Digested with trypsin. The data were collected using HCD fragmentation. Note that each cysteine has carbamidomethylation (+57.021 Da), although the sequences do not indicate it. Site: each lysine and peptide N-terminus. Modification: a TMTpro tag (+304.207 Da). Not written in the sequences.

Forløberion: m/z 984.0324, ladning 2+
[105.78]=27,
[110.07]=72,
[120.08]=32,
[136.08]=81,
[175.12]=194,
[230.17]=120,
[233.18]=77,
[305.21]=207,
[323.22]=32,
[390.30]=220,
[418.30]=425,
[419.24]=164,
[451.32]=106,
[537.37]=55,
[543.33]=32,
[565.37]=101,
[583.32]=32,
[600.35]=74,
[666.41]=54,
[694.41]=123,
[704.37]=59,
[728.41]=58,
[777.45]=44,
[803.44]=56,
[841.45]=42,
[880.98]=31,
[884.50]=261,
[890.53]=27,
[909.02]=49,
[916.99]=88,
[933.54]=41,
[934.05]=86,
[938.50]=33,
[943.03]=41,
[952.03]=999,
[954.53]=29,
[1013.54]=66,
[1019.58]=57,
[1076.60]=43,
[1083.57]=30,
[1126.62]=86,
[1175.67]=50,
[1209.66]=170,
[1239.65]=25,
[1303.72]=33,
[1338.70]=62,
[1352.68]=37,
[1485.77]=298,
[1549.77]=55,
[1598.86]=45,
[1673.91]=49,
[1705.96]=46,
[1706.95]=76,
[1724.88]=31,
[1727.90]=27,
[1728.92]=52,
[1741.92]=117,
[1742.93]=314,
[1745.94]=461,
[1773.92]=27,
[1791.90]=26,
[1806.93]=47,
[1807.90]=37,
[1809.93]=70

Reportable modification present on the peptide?
Yes. To be listed: oxidation on M4.

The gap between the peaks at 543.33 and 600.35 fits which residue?
The residue mass of glycine (G) is 57.02, which matches the gap of 57.02.

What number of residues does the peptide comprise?
The peptide has 15 residues.

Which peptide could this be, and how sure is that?
IFEM(ox)LEGVQGPTAVR, probability 99%

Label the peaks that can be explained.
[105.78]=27 ?,
[110.07]=72 ?,
[120.08]=32 imm(F),
[136.08]=81 ?,
[175.12]=194 y1,
[230.17]=120 ?,
[233.18]=77 ?,
[305.21]=207 intact tag,
[323.22]=32 ?,
[390.30]=220 a1,
[418.30]=425 b1,
[419.24]=164 ?,
[451.32]=106 ?,
[537.37]=55 a2,
[543.33]=32 y5,
[565.37]=101 b2,
[583.32]=32 y6-NH3,
[600.35]=74 y6,
[666.41]=54 a3,
[694.41]=123 b3,
[704.37]=59 ?,
[728.41]=58 y7,
[777.45]=44 b4-CH4SO,
[803.44]=56 ?,
[841.45]=42 b4,
[880.98]=31 ?,
[884.50]=261 y9,
[890.53]=27 b5-CH4SO,
[909.02]=49 ?,
[916.99]=88 ?,
[933.54]=41 ?,
[934.05]=86 ?,
[938.50]=33 ?,
[943.03]=41 ?,
[952.03]=999 parent-CH4SO++,
[954.53]=29 b5,
[1013.54]=66 y10,
[1019.58]=57 b6-CH4SO,
[1076.60]=43 b7-CH4SO,
[1083.57]=30 b6,
[1126.62]=86 y11,
[1175.67]=50 b8-CH4SO,
[1209.66]=170 y12-CH4SO,
[1239.65]=25 b8,
[1303.72]=33 b9-CH4SO,
[1338.70]=62 y13-CH4SO,
[1352.68]=37 ?,
[1485.77]=298 y14-CH4SO,
[1549.77]=55 y14,
[1598.86]=45 ?,
[1673.91]=49 ?,
[1705.96]=46 ?,
[1706.95]=76 ?,
[1724.88]=31 ?,
[1727.90]=27 ?,
[1728.92]=52 ?,
[1741.92]=117 ?,
[1742.93]=314 ?,
[1745.94]=461 ?,
[1773.92]=27 ?,
[1791.90]=26 ?,
[1806.93]=47 ?,
[1807.90]=37 ?,
[1809.93]=70 ?